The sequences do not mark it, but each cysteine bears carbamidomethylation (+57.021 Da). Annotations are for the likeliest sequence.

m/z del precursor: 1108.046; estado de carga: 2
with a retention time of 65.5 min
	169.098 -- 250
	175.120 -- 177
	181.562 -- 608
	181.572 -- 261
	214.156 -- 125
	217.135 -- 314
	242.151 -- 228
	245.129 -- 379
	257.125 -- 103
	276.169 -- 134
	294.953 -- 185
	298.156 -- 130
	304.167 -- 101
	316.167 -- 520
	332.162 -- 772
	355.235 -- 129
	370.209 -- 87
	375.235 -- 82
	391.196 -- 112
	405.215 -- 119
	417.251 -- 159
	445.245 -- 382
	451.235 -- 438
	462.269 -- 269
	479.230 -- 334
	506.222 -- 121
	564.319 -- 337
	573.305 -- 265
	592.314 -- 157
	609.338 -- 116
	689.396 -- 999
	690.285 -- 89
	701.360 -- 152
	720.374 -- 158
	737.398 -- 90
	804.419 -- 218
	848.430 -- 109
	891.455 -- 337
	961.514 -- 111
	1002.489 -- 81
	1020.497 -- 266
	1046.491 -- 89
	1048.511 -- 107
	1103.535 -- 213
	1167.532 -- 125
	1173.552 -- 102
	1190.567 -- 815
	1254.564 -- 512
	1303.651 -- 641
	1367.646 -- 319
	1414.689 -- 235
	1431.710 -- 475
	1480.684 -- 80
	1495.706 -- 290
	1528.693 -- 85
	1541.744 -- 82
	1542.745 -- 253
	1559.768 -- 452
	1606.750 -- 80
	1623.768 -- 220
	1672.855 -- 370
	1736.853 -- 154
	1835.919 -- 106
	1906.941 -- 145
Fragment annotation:
- 175.120: y(1)
- 276.169: y(2)
- 375.235: y(3)
- 462.269: y(4)
- 804.419: y(7)
- 891.455: y(8)
- 1020.497: y(9)
- 1167.532: y(10)
- 1254.564: y(11)
- 1367.646: y(12)
- 1495.706: y(13)
- 1623.768: y(14)
- 1736.853: y(15)
- 245.129: b(2)
- 316.167: b(3)
- 479.230: b(4)
- 592.314: b(5)
- 720.374: b(6)
- 848.430: b(7)
- 961.514: b(8)
- 445.245: y(4)-NH3
- 1002.489: y(9)-H2O
- 1303.651: y(12)-CH4SO
- 1431.710: y(13)-CH4SO
- 1559.768: y(14)-CH4SO
- 1606.750: y(14)-NH3
- 1672.855: y(15)-CH4SO
- 1835.919: y(16)-CH4SO
- 298.156: b(3)-H2O
- 217.135: a(2)
- 451.235: a(4)
- 564.319: a(5)
- 332.162: int PAY
- 370.209: int LQQ
- 405.215: int YLQ
- 573.305: int PAYLQ
- 701.360: int PAYLQQ
Top candidate: FPAYLQQLSM(ox)ESNGK(carb)SVTR
Est. probability: 0.90
Alternatives: -
Modified residues: oxidation on M10 and carbamylation on K15
Elemental formula: C95H151N27O32S
Share of listed intensity explained: 63%
Backbone bonds with an ion: 15 of 18
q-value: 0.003
Protein: Glucose-6-phosphate isomerase (PGI1, P12709)
Residues: 357-375
Protein's organism: Saccharomyces cerevisiae
Neutral mass: 2214.077 Da
Order not shown by the fragments: F1-P2, N13-K15

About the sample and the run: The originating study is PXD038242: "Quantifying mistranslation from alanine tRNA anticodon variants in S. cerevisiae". Organism(s): Saccharomyces cerevisiae. Digestion: trypsin. Fragmentation by HCD; spectra measured on Orbitrap Eclipse.